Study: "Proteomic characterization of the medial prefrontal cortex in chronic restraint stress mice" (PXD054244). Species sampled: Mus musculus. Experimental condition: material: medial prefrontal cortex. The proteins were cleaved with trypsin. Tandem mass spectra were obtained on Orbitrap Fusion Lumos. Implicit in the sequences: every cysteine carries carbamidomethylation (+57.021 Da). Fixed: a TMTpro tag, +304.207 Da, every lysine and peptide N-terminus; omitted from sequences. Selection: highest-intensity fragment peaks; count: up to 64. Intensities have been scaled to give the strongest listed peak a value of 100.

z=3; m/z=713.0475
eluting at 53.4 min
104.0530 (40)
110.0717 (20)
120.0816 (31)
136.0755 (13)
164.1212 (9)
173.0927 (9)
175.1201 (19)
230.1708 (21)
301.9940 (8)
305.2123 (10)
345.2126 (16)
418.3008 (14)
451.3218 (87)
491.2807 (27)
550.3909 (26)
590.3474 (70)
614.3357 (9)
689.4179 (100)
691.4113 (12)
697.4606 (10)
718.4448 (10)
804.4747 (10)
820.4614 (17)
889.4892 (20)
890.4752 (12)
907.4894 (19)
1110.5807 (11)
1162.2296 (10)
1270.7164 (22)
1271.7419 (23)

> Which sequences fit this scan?
ADVVMSMATDDFVK (very strong, 99%)

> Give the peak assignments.
451.32: y1 | 550.39: y2 | 697.46: y3 | 491.28: b2 | 590.35: b3 | 689.42: b4 | 820.46: b5 | 907.49: b6 | 889.49: b6-H2O | 173.09: int AT | 104.05: imm(M) | 120.08: imm(F)

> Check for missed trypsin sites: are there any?
Count: 0.

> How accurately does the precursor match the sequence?
The error is +5.4 ppm, given a calculated m/z of 713.0437.